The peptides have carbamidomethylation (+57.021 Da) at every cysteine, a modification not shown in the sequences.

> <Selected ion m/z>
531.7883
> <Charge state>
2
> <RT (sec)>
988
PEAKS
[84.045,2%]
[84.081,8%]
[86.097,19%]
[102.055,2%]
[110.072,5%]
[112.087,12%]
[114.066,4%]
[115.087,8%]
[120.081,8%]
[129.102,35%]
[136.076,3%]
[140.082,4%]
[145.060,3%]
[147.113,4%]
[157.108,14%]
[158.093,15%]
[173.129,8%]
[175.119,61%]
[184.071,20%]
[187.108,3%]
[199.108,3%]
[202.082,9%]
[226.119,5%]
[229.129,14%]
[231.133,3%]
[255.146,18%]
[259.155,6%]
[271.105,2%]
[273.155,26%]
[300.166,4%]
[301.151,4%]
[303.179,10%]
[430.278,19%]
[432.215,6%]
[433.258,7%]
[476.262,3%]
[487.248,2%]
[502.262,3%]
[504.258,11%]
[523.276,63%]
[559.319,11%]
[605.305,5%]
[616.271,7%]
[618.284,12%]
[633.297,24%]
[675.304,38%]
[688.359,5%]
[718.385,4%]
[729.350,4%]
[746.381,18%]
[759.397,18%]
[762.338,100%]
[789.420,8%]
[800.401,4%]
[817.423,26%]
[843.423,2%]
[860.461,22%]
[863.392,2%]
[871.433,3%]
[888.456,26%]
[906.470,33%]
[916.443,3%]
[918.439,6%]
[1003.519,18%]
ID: RFAEELAAR
ID confidence: 99%
Alternatives: n/a
PTMs: none | Formula: C46H75N15O14 | Theoretical neutral mass: 1061.5618 Da | Share of listed intensity explained: 54% | Bond coverage: 8 of 8 | Protein's organism: Sordaria macrospora | Observed mass: 1061.562 Da | Termini: one end was not made by the enzyme | Order not fixed by the main ion series: none
Assignments: {"84.045": "imm E-H2O", "86.097": "imm L/I", "102.055": "imm E", "112.087": "imm R-NH3", "120.081": "imm F", "157.108": "y1-H2O", "158.093": "y1-NH3", "175.119": "y1", "229.129": "y2-NH3", "300.166": "y3-NH3", "430.278": "y4", "476.262": "a4", "504.258": "b4", "523.276": "precursor-NH3++", "559.319": "y5", "605.305": "a5", "616.271": "b5-NH3", "633.297": "b5", "688.359": "y6", "718.385": "a6", "729.350": "b6-NH3", "746.381": "b6", "759.397": "y7", "789.420": "a7", "800.401": "b7-NH3", "817.423": "b7", "860.461": "a8", "871.433": "b8-NH3", "888.456": "b8", "906.470": "y8"}

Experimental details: The sample is from Sordaria macrospora. Experimental condition: strain: R19027 (wild type); genotype: wild type; genome: PRJNA391581; material: mycelium; time: 7 days; medium: BMM liquid medium; method: trypsin digestion, pH 8. The proteins underwent trypsin digestion.